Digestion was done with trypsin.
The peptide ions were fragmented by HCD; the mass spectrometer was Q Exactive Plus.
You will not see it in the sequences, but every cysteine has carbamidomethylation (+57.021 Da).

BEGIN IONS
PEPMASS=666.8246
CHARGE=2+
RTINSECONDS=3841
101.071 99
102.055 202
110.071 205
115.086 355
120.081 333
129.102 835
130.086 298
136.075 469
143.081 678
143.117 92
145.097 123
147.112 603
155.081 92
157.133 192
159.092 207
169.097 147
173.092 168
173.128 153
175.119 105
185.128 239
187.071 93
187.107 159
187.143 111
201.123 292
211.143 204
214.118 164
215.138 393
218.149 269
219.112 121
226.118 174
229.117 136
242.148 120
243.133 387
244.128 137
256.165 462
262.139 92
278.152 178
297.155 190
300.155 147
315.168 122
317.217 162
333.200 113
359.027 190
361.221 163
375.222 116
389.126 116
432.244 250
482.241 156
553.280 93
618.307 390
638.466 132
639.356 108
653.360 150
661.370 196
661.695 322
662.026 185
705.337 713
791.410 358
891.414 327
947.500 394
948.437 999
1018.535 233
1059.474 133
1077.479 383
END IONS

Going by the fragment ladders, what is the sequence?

Precursor at m/z 666.8246 and 2+, hence neutral mass 1331.635 Da.

The y ions, taken from the C-terminus, build up from water plus a proton (19.018):
y1 147.112: +128.094 = K
y2 218.149: +71.037 = A
y3 317.217: +99.068 = V
y4 432.244: +115.027 = D
y ion 618.307: +186.063 = a gap that may be W, or A + D, or E + G (this step gives no order)
y ion 705.337: +87.030 = S
y ion 891.414: +186.077 = W
y ion 948.437: +57.023 = G
y ion 1077.479: +129.042 = E
Remaining mass between the last y ion and MH+: 255.16 = a gap that may be R + V (this step gives no order)

b-ion ladder, read starting at the N-terminus, from a single proton (1.007):
b2 143.081: +142.074 = possibly A + A
b3 256.165: +113.084 = L/I

Sequence with mass gaps: [142.074]LEGWS[186.063]DVAK. Each L may be isoleucine.

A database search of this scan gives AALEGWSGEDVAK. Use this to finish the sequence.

AA weighs 142.074, for the gap of 142.074.
GE weighs 186.064, for the gap of 186.063.
Whole peptide: calculated 1331.636 Da, measured 1331.635.

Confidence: 0.99
Marked peaks:
y9	948.437
y1-H2O	129.102
y7	705.337
b2	143.081
y1	147.112
b3	256.165
int LE-CO	215.138
y6	618.307
int LE	243.133
y10	1077.479
a2	115.086
y8	891.414
y1-NH3	130.086
y2-NH3	201.123
y2	218.149
y4	432.244
int AL	185.128
immonium W	159.092
immonium E	102.055
int AL-CO	157.133
y3	317.217
int LEG	300.155
y10-H2O	1059.474
int SGED	389.126
int EG	187.071